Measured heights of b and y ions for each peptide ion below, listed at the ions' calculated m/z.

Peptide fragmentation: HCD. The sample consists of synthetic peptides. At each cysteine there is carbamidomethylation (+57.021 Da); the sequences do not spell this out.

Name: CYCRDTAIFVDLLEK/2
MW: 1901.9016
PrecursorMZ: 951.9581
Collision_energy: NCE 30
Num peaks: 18
147.113 39 y1
276.155 24 y2
389.239 37 y3
502.324 50 y4
520.718 12 b8^2
594.252 36 b9^2
617.350 16 y5
643.786 9 b10^2
701.300 96 b11^2
716.419 14 y6
863.487 14 y7
927.345 15 b7
1040.429 100 b8
1187.497 39 b9
1286.566 15 b10
1401.593 87 b11
1514.677 36 b12
1627.761 13 b13

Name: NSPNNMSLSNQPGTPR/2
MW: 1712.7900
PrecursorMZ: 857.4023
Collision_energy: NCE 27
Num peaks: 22
175.119 2 y1
202.082 4 b2
272.172 27 y2
299.135 2 b3
373.219 3 y3
430.241 4 y4
527.221 3 b5
527.294 59 y5
655.352 10 y6
658.261 11 b6
756.865 100 y14^2
769.395 11 y7
800.381 9 y15^2
856.427 32 y8
858.377 3 b8
969.511 17 y9
1056.543 47 y10
1059.452 1 b10
1187.584 19 y11
1301.627 10 y12
1415.670 4 y13
1512.722 6 y14

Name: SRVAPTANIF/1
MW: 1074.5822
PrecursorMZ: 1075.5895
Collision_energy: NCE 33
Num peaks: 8
244.140 31 b2
343.209 35 b3
414.246 51 b4
612.346 14 b6
662.351 100 y6
733.388 27 y7
797.426 49 b8
910.510 57 b9

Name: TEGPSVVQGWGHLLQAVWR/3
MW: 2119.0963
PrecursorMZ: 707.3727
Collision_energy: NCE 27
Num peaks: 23
175.119 3 y1
231.098 23 b2
288.119 5 b3
361.198 3 y2
511.798 1 y8^2
531.304 4 y4
540.309 4 y9^2
571.272 1 b6
633.349 1 y10^2
659.362 4 y5
661.859 17 y11^2
725.889 15 y12^2
772.446 6 y6
775.423 45 y13^2
824.957 10 y14^2
868.473 14 y15^2
885.531 3 y7
917.000 22 y16^2
945.510 100 y17^2
1010.032 3 y18^2
1022.589 1 y8
1079.611 3 y9
1322.712 2 y11

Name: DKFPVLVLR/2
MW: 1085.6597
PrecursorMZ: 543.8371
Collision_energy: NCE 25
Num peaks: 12
175.119 2 y1
244.129 56 b2
288.203 2 y2
348.742 7 y6^2
387.271 3 y3
391.198 66 b3
422.276 17 y7^2
486.324 12 y8^2
500.355 3 y4
599.424 3 y5
696.477 100 y6
843.545 34 y7

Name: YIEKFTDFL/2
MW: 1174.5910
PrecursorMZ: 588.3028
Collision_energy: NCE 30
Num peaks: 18
132.102 45 y1
277.155 34 b2
279.170 28 y2
394.197 2 y3
406.197 10 b3
449.221 9 b7^2
495.245 1 y4
506.771 2 y8^2
522.755 2 b8^2
534.292 4 b4
642.313 5 y5
681.361 9 b5
770.408 15 y6
782.408 9 b6
897.435 79 b7
899.451 100 y7
1012.535 18 y8
1044.504 27 b8

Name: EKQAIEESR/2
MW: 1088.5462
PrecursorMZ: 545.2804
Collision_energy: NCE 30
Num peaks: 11
175.119 4 y1
258.145 11 b2
262.151 18 y2
350.187 3 b6^2
386.203 24 b3
391.194 15 y3
480.759 21 y8^2
520.236 52 y4
633.320 38 y5
704.357 77 y6
832.416 100 y7

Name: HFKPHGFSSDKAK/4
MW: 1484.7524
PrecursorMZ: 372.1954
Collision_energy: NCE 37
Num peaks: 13
147.113 81 y1
218.150 84 y2
285.135 100 b2
324.174 18 b5^2
346.245 27 y3
352.685 23 b6^2
413.230 19 b3
426.219 15 b7^2
461.272 12 y4
510.282 17 b4
548.304 16 y5
635.336 18 y6
839.426 13 y8

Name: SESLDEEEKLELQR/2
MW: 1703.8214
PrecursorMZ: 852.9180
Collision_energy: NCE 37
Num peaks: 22
175.119 37 y1
217.082 100 b2
303.178 17 y2
304.114 56 b3
416.262 45 y3
417.198 4 b4
522.788 4 y8^2
532.225 5 b5
545.304 46 y4
587.309 7 y9^2
644.823 14 y10^2
658.388 61 y5
701.365 7 y11^2
744.881 13 y12^2
786.483 58 y6
915.526 54 y7
1044.568 53 y8
1160.532 2 b10
1173.611 48 y9
1288.638 82 y10
1401.722 16 y11
1488.754 18 y12

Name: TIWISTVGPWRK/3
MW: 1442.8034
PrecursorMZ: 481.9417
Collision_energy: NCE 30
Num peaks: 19
147.113 1 y1
215.139 21 b2
293.677 3 y4^2
303.214 2 y2
322.187 7 y5^2
371.722 5 y6^2
401.218 3 b3
422.245 4 y7^2
465.761 29 y8^2
522.303 22 y9^2
586.346 17 y4
615.343 57 y10^2
643.367 55 y5
671.885 2 y11^2
702.382 3 b6
742.436 15 y6
843.484 15 y7
930.516 100 y8
1043.600 8 y9

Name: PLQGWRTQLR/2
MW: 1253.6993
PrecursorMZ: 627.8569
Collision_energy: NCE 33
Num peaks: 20
175.119 100 y1
211.144 36 b2
288.203 10 y2
337.209 2 y5^2
339.203 22 b3
396.224 5 b4
416.262 9 y3
458.759 8 y7^2
484.259 7 b8^2
517.309 18 y4
522.789 17 y8^2
540.801 4 b9^2
579.331 13 y9^2
673.410 3 y5
738.405 8 b6
839.452 3 b7
916.511 5 y7
967.511 12 b8
1044.570 3 y8
1080.595 23 b9

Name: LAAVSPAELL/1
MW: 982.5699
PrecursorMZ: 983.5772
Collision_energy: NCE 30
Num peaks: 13
132.102 6 y1
185.128 12 b2
245.186 6 y2
256.166 30 b3
355.234 10 b4
374.229 5 y3
442.266 15 b5
539.319 3 b6
542.318 100 y5
610.356 4 b7
629.350 29 y6
739.398 13 b8
852.483 9 b9

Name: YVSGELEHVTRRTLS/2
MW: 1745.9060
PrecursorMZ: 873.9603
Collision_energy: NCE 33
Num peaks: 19
110.071 6 imm H
263.139 50 b2
350.171 12 b3
476.283 28 y4
485.283 100 y8^2
536.235 12 b5
549.804 12 y9^2
606.346 56 y10^2
699.378 22 y12^2
714.373 38 b12^2
742.894 53 y13^2
764.897 22 b13^2
778.362 12 b7
792.429 12 y14^2
821.439 47 b14^2
832.500 12 y7
915.421 22 b8
969.559 25 y8
1014.489 12 b9